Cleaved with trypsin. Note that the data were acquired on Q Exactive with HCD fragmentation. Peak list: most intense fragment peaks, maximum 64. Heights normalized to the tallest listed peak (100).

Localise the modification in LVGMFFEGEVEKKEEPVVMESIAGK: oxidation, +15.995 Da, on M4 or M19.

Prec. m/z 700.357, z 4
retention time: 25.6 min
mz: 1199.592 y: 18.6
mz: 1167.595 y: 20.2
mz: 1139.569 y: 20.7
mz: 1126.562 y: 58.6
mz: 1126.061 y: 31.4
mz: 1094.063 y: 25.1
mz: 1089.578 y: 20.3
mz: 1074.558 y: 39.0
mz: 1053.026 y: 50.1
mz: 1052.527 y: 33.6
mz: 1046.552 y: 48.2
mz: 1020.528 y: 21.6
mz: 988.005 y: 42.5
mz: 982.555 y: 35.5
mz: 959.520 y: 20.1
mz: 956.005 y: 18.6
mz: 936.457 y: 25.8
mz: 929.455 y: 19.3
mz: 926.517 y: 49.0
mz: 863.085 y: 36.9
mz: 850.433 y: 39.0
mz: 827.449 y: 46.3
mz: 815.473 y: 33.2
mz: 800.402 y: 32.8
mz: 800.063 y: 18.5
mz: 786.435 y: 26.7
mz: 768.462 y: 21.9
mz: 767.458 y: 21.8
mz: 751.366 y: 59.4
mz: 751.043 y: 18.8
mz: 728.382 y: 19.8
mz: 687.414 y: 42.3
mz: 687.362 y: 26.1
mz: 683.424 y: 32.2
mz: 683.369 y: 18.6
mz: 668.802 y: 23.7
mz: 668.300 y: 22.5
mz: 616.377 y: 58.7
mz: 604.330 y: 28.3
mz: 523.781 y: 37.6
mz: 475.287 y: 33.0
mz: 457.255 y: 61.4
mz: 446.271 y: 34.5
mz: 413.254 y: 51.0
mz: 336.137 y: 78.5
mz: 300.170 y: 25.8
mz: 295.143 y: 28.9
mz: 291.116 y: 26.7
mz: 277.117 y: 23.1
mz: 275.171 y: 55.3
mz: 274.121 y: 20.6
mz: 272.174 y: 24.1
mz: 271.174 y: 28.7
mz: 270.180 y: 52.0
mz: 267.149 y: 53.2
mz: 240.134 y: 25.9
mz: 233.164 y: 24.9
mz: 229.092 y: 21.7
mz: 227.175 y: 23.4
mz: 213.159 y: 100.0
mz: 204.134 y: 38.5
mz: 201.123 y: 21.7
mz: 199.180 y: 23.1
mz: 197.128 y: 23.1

y7 at 751.366, y18++ at 988.005 and y10 at 1046.552 can be explained by M19 but not by M4. site: M19 | peptide: LVGMFFEGEVEKKEEPVVM(ox)ESIAGK.

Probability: 0.99
Fragment annotation: y2 (204.134), b2 (213.159), b3 (270.180), y3 (275.171), int GMF (336.137), y5 (475.287), y10++ (523.781), y6 (604.330), y7-CH4SO (687.362), y20+++ (751.043), y7 (751.366), y8-CH4SO (786.435), y21+++ (800.063), y21+++ isotope (800.402), y8 (850.433), y18-CH4SO++ (956.005), y10-CH4SO (982.555), y18++ (988.005), y19-CH4SO++ (1020.528), y10 (1046.552), y19++ (1052.527), y19++ isotope (1053.026), y20-CH4SO++ (1094.063), y20++ (1126.061), y20++ isotope (1126.562), y21-CH4SO++ (1167.595), y21++ (1199.592)